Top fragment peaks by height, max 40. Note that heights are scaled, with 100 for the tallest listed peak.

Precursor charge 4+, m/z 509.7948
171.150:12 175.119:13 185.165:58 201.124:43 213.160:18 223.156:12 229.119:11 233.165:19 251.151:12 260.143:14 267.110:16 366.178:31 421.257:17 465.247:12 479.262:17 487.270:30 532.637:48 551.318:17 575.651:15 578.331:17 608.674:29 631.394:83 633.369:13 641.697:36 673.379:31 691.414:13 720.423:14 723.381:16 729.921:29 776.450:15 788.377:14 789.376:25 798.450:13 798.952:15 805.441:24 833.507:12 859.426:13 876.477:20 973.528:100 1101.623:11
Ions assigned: y1 +R = 175.119 | y3 +FV = 421.257 | y5 +PL = 631.394 | y6 +C(+71.04) = 805.441 | y7 +A = 876.477 | y8 +P = 973.528 | y8^2+ = 487.270 | y9 +K = 1101.623 | y9^2+ = 551.318 | y11^2+ +IM = 673.379 | y12^2+ +I = 729.921 | y13^2+ +H = 798.450 | y13^3+ = 532.637 | y14^3+ +E = 575.651 | y15^3+ +V = 608.674 | y16^3+ +V = 641.697 | b2 +IV = 213.160 | b5 +VEH = 578.331 | b6 +I = 691.414 | a2 = 185.165 | internal-VE-CO = 201.124 | internal-HI-CO = 223.156 | internal-VE = 229.119 | internal-HI = 251.151 | internal-MK = 260.143 | internal-EH = 267.110 | internal-VEH = 366.178 | internal-VVEH = 465.247 | internal-VEHI = 479.262 | y13^2+ isotope = 798.952
Best candidate: IVVEHIIMKPAC(+71.04)PLFVR - 90%
Mods: propionamide on C12; Precursor mass error: +1.3 ppm; Matched intensity: 84%; Backbone bonds with an ion: 13 of 16; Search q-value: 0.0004; From protein: Transmembrane protein 33 (TMEM33, P57088); Location: 213-229; Organism: Homo sapiens; Residues whose order the peaks leave open: I7-M8, P13-L14, F15-V16

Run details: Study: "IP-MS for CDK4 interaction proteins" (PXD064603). Organism(s): Homo sapiens. Conditions of this sample: strain: HEK-293T; material: cells; genotype: Flag empty vector; treatment: anti-Flag immunoprecipitation; time: 48 h after transfection; extract: Flag M2-agarose pull-down, SDS-PAGE. Digestion of the proteins employed trypsin. MS2 spectra: HCD, acquired on Orbitrap Fusion Lumos.